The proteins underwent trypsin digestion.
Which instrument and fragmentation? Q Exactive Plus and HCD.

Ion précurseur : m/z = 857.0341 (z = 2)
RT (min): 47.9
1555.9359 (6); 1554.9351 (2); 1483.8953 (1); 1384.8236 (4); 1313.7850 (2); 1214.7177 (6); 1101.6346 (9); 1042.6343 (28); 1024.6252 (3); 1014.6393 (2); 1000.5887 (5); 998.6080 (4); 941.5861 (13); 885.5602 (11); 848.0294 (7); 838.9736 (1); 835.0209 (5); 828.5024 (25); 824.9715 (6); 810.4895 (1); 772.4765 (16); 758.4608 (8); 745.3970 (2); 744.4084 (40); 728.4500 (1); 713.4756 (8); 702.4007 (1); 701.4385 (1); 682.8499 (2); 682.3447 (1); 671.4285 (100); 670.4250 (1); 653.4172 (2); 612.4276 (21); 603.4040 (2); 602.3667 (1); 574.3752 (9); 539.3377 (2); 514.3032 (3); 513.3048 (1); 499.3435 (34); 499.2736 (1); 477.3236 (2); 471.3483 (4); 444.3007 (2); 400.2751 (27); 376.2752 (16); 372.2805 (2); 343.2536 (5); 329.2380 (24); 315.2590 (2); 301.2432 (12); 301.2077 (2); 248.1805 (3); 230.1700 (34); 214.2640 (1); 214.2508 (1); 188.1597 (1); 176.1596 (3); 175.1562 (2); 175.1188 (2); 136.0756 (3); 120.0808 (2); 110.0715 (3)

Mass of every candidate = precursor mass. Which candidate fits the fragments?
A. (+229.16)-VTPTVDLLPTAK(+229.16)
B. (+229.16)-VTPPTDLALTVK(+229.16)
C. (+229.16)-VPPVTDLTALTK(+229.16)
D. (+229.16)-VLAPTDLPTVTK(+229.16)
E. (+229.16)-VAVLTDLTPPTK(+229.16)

Answer: E
In terms of matched b and y ions, the counts are 3 for A, 3 for B, 4 for C, 5 for D and 19 for E.

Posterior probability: 99%
Peak labels: 230.1700 -> intact tag, 301.2432 -> a1+, 329.2380 -> b1+, 372.2805 -> a2+, 376.2752 -> y1+, 400.2751 -> b2+, 471.3483 -> a3+, 477.3236 -> y2+, 499.3435 -> b3+, 574.3752 -> y3+, 612.4276 -> b4+, 653.4172 -> y4-H2O+, 671.4285 -> y4+, 713.4756 -> b5+, 772.4765 -> y5+, 810.4895 -> b6-H2O+, 828.5024 -> b6+, 848.0294 -> precursor-H2O++, 885.5602 -> y6+, 941.5861 -> b7+, 1000.5887 -> y7+, 1014.6393 -> a8+, 1024.6252 -> b8-H2O+, 1042.6343 -> b8+, 1101.6346 -> y8+, 1214.7177 -> y9+, 1313.7850 -> y10+, 1384.8236 -> y11+